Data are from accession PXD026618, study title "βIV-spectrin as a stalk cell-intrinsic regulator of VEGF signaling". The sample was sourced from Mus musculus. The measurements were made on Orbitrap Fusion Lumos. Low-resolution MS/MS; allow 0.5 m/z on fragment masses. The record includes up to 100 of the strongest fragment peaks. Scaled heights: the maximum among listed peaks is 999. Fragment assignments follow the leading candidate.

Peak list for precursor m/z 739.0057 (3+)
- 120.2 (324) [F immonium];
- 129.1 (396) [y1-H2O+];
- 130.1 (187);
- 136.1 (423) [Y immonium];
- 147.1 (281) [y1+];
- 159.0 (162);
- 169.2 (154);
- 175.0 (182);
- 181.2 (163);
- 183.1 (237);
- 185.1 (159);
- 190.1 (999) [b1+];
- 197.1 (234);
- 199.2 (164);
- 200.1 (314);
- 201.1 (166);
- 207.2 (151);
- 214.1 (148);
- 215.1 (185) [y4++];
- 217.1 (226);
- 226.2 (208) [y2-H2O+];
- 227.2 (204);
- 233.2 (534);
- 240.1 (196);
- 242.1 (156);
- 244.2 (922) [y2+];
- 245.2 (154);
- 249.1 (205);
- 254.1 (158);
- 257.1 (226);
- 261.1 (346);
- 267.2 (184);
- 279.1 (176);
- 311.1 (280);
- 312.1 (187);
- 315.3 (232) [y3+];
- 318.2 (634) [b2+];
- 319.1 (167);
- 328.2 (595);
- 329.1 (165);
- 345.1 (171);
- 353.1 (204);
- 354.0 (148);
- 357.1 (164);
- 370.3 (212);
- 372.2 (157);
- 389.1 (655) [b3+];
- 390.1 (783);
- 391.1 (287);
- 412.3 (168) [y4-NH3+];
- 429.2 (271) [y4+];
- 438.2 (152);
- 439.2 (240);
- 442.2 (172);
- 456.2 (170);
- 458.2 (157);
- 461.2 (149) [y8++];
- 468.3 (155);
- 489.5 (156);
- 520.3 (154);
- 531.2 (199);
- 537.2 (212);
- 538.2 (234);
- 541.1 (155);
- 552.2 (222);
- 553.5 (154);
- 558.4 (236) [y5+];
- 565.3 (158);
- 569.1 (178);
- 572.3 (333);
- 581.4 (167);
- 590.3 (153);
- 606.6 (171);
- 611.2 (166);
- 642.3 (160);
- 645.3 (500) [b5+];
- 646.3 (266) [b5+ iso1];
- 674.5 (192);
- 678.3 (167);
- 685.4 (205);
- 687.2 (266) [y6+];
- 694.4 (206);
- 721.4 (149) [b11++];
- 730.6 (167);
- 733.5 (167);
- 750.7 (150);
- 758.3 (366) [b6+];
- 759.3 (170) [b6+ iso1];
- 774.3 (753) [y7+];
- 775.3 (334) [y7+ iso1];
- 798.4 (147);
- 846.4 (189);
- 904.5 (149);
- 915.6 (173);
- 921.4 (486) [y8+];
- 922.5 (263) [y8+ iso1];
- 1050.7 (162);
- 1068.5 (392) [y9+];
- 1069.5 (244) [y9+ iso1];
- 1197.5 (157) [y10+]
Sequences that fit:
#1 (ac)-M(ox)QAQQLPYEFFSEENAPK - near certain, 99%
Modifications: acetylation on the N-terminus and oxidation on M1
Precursor error: +0.6 ppm
Explained intensity: 41%
Order not fixed by the main ion series: P7-Y8